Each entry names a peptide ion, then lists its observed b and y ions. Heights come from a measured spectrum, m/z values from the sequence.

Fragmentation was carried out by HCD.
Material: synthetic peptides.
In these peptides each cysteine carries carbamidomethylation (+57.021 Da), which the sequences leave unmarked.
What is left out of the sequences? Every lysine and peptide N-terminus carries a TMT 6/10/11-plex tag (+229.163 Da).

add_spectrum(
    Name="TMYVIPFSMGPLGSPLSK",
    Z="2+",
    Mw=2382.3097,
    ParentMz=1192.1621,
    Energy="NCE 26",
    mz=[837.474, 724.390, 1546.850, 673.445, 1084.656, 625.322, 376.276, 462.258, 773.929, 817.498, 463.308, 725.402, 1027.635, 331.218, 1081.595, 1299.668, 1302.729, 760.477, 830.471, 1168.627, 1356.689, 1659.934, 1215.697],
    rel_int=[100, 32, 31, 16, 13, 11, 6, 6, 6, 6, 5, 5, 5, 4, 4, 4, 4, 3, 3, 3, 3, 3, 2],
    annotation=["b5+", "b4+", "y13+", "y4+", "y9+", "b3+", "y1+", "b2+", "y13++", "y6+", "y2+", "y12++", "y8+", "b1+", "b7+", "b9+", "y11+", "y5+", "y14++", "b8+", "b10+", "y14+", "y10+"]
)

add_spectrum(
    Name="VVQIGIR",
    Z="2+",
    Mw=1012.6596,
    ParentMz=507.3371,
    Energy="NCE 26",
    mz=[175.119, 329.239, 428.307, 345.224, 458.309, 288.203],
    rel_int=[100, 49, 23, 8, 8, 3],
    annotation=["y1+", "b1+", "b2+", "y3+", "y4+", "y2+"]
)

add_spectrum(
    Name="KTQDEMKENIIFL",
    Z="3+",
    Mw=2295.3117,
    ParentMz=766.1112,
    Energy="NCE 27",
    mz=[279.170, 466.284],
    rel_int=[100, 100],
    annotation=["y2+", "b4++"]
)

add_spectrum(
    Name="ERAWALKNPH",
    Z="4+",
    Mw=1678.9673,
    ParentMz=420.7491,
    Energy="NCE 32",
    mz=[476.622, 438.608, 156.077, 422.237, 253.130, 508.973, 515.314, 258.161, 657.408, 454.779, 478.779, 714.430, 386.719, 419.261, 293.679, 547.819, 843.467, 956.552],
    rel_int=[100, 33, 23, 13, 8, 8, 8, 4, 4, 3, 3, 3, 2, 2, 1, 1, 1, 1],
    annotation=["b8+++", "b7+++", "y1+", "b5++", "y2+", "b9+++", "b2+", "b2++", "b7++", "y6++", "b6++", "b8++", "b4++", "y5++", "b3++", "y7++", "b5+", "b6+"]
)